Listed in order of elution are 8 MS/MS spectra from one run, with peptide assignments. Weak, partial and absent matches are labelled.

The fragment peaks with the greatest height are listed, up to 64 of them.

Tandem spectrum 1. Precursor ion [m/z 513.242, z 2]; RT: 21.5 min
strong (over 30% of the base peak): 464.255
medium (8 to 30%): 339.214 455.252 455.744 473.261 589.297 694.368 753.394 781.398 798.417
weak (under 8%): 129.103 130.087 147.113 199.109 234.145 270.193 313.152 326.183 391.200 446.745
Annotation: y1 +K at 147.113, y2 +S at 234.145, y6 at 589.297, b2 +RL at 270.193, y1-H2O at 129.103, y1-NH3 at 130.087, b3-H3PO4 at 339.214, b7-H3PO4 at 694.368, b8-H3PO4 at 781.398, b8-H3PO4^2+ at 391.200, precursor-H3PO4^2+ at 464.255
ID: RLS[+79.9663]PSGNSK
Conf.: high, 99%
Other candidates: none close

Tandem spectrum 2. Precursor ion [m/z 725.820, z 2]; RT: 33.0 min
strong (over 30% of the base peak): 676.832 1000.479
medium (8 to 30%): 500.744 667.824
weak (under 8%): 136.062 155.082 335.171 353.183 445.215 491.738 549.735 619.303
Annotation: y11^2+ at 549.735, b2 +PG at 155.082, b4 +PT at 353.183, y5-H3PO4 at 445.215, y11-H3PO4 at 1000.479, y11-H3PO4^2+ at 500.744, b4-H2O at 335.171, precursor-H3PO4^2+ at 676.832
ID: PGPTPSGTNVGSS[+79.9663]GR
Conf.: very low, 20%
Other candidates: PGPTPSGTNVGS[+79.9663]SGR (very low, 20%); PGPTPS[+79.9663]GTNVGSSGR (very low, 15%); other (low, 45%)

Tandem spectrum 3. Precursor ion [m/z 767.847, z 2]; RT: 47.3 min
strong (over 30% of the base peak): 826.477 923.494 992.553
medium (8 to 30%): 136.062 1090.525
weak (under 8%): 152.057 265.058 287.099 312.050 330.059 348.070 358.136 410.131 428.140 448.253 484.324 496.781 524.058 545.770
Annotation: y4 at 484.324, y8 at 826.477, y10 +PS[+79.9663] at 1090.525, y10^2+ at 545.770, b3 +GDN at 287.099, b4 +A at 358.136, y9-H3PO4^2+ at 448.253, y10-H3PO4 at 992.553, y10-H3PO4^2+ at 496.781, b5-NH3 at 428.140, int PS[+79.9663] at 265.058
ID: GDNASPS[+79.9663]PSGTPLVR
Conf.: fairly high, 90%
Other candidates: none close

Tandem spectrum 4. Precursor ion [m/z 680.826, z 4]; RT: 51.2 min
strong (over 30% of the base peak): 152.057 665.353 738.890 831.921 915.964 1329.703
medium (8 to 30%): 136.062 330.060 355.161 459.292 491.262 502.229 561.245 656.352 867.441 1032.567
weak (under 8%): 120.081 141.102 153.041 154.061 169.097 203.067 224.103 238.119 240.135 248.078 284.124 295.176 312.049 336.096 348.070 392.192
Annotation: y4 at 459.292, y9 at 1032.567, y12 +PAE at 1329.703, y12^2+ at 665.353, y13^2+ +F at 738.890, y15^2+ +AD at 831.921, y16^2+ +A at 867.441, y17^2+ +P at 915.964, b2 +DS at 203.067, y12-H2O^2+ at 656.352, b3-H2O at 284.124, int PA-CO at 141.102, int PA at 169.097, int PAA at 240.135, int PAS[+79.9663] at 336.096, int PAAD at 355.161, int PAADF at 502.229, immonium F at 120.081
ID: DSVPAS[+79.9663]PGVPAADFPAETEQSKPSKK
Conf.: fairly high, 85%
Other candidates: other (very low, 15%)

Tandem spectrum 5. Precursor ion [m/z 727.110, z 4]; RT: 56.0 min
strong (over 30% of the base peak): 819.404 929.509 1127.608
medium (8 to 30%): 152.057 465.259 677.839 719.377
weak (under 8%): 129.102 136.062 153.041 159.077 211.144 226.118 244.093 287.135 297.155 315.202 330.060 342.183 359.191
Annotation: y3 +PDK at 359.191, y6 +MTK at 719.377, y8 +PI at 929.509, y8^2+ at 465.259, y10 +PT at 1127.608, b2 +TG at 159.077, b3 +Q at 287.135, y1-H2O at 129.102, int PI at 211.144, int PQ at 226.118, int PQA at 297.155, int PIM at 342.183
ID: TGQAGSLSGSPKPFS[+79.9663]PQAPTPIMTKPDK
Conf.: very low, 30%
Other candidates: TGQAGSLSGS[+79.9663]PKPFSPQAPTPIMTKPDK (very low, 20%); TGQAGS[+79.9663]LSGSPKPFSPQAPTPIMTKPDK (very low, 5%); TGQAGSLS[+79.9663]GSPKPFSPQAPTPIMTKPDK (very low, 5%); other (low, 40%)

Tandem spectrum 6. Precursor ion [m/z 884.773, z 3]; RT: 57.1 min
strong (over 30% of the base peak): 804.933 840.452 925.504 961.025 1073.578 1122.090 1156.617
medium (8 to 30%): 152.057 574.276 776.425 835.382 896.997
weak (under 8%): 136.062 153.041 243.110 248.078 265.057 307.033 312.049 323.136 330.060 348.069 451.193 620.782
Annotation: y16^2+ at 776.425, y17^2+ +G at 804.933, y18^2+ +A at 840.452, y19^2+ +L at 896.997, y20^2+ +G at 925.504, y21^2+ +A at 961.025, y23^2+ +PQ at 1073.578, b2 +NQ at 243.110, y25-H3PO4^2+ at 1156.617, b3-NH3 at 323.136, int PS[+79.9663] at 265.057
ID: NQPS[+79.9663]PQAGLAGPGPAGYGAARPTIPAR
Conf.: fairly high, 90%
Other candidates: none close

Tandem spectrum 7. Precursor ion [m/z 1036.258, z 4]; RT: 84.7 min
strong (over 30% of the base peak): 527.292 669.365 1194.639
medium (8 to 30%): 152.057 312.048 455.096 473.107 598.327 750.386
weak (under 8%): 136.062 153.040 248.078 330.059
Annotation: -
ID: no confident match

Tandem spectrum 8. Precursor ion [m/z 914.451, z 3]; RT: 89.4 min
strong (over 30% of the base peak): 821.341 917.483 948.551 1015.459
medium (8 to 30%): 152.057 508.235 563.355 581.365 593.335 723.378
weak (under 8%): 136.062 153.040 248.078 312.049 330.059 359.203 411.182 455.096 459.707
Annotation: y3 +PSR at 359.203, y7^2+ at 411.182, y8^2+ +P at 459.707, y9 +P at 1015.459, y9^2+ at 508.235, b6 at 581.365, b11 at 948.551, y7-H3PO4 at 723.378, y9-H3PO4 at 917.483, b6-H2O at 563.355
ID: TPGVLLPGVGGPSAFGMTSPPPPTS[+79.9663]PSR
Conf.: low, 50%
Other candidates: TPGVLLPGVGGPSAFGMTSPPPPT[+79.9663]SPSR (very low, 5%); other (low, 45%)

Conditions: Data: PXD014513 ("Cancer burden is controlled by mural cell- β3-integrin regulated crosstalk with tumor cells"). This one is from Mus musculus. The study asks how beta3-integrin on mural cells (pericytes) controls paracrine crosstalk with tumor cells. Phosphoproteomes were compared between wild-type and beta3-integrin-null pericytes, and between B16F0 melanoma cells treated for 24 hours with conditioned medium from wild-type or beta3-integrin-null pericytes. Sample conditions: extract: TiO2 phosphopeptide enrichment. Peptides were produced with trypsin as the protease. Instrument | Q Exactive Plus.